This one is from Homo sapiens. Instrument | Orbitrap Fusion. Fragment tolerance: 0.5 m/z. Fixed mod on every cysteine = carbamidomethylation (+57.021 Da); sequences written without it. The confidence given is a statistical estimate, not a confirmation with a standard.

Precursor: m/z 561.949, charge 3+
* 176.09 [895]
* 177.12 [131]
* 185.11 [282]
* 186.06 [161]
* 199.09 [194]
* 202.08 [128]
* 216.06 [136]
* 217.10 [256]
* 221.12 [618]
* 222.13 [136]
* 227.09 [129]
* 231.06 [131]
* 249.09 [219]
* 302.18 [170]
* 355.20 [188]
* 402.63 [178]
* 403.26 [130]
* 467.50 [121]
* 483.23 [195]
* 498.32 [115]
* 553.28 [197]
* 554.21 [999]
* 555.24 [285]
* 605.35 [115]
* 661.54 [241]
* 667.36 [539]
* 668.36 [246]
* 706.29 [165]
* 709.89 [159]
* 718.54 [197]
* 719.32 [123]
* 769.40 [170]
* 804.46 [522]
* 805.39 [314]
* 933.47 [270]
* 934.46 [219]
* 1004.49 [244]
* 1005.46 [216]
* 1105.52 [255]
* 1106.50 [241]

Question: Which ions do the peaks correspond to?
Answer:
y1 +R[+10.0083] 185.11
y3 +GL 355.20
y4 +Q 483.23
y5 +A 554.21
y6 +I 667.36
y7 +H 804.46
y7 2+ 402.63
y8 +E 933.47
y8 2+ 467.50
y9 +A 1004.49
y10 +T 1105.52
y10 2+ 553.28
y12 2+ +SE 661.54
y13 2+ +N 718.54
b2 +FT 249.09
b2-H2O 231.06
a2 221.12
y5 13C 555.24
y6 13C 668.36
y7 13C 805.39

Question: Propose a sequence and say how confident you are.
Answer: FTNSETAEHIAQGLR[+10.0083] (secure, 99%)

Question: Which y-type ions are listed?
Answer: y1, y3, y4, y5, y6, y7, y8, y9, y10, y12 and y13.

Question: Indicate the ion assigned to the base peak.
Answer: The peak at m/z 554.21 comes from y5, that is, the last 5 residues (AQGLR), charge 1+.